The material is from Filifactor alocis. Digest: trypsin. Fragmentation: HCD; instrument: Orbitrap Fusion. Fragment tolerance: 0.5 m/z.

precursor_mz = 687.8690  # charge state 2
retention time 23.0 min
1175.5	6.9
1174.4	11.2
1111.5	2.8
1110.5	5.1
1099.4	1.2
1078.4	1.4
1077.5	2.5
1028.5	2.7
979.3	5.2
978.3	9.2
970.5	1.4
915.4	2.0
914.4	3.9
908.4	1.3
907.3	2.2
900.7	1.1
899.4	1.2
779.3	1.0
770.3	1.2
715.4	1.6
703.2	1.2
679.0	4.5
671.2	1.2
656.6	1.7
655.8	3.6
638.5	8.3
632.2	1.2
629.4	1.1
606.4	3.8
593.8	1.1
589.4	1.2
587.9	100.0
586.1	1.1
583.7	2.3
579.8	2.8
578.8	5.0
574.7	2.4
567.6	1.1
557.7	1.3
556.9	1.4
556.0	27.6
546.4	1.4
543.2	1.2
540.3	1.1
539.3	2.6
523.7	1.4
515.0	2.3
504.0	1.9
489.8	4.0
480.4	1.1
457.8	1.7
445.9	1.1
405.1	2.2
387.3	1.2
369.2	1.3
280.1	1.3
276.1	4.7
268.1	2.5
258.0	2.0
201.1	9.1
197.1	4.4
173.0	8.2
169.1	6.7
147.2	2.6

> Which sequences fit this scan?
- VTPVAQM[Oxidation]KVEEK | 99%

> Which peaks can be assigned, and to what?
y1 at 147.2, a2 at 173.0, b2 at 201.1, y2 at 276.1, y3 at 405.1, y8^2+ at 489.8, y9^2+ at 539.3, y10-18^2+ at 578.8, y10^2+ at 587.9, y11^2+ at 638.5, prec-18^2+ at 679.0, y7 at 907.3, y7 13C at 908.4, y8 at 978.3, y8 13C at 979.3, y9 at 1077.5, y9 13C at 1078.4, y10 at 1174.4, y10 13C at 1175.5

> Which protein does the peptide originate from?
Copper amine oxidase domain protein (HMPREF0389_01225, D6GSY8), residues 414 to 425.

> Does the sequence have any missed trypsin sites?
The number of missed sites is 1: after K8.